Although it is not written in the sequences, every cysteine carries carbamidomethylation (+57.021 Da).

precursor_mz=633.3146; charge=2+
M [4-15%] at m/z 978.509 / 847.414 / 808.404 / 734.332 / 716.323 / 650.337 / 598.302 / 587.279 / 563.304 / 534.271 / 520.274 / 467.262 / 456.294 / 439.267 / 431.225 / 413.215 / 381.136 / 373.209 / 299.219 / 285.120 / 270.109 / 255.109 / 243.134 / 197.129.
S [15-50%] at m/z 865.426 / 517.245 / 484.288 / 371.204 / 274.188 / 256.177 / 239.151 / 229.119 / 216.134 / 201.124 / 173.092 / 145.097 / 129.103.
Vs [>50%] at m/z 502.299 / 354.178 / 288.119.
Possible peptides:
1. TADIGGTSKSSEL - 99%
Mass error: -0.0 ppm
Cleavages seen: 6 of 12
From protein: Isocitrate dehydrogenase [NAD] subunit, mitochondrial (idhg-1, Q20049)
Residues: 365-377
Protein's organism: Caenorhabditis elegans
Measured neutral mass: 1264.615 Da
Specificity: one end was not made by the enzyme
Fragment annotation: {"145.097": "a2+", "173.092": "b2+", "243.134": "y2-H2O+", "270.109": "b3-H2O+", "288.119": "b3+", "563.304": "y5+", "650.337": "y6+", "808.404": "y8+", "847.414": "y9-H2O+", "865.426": "y9+", "978.509": "y10+"}

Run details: Organism of origin: Caenorhabditis elegans. enzyme=chymotrypsin.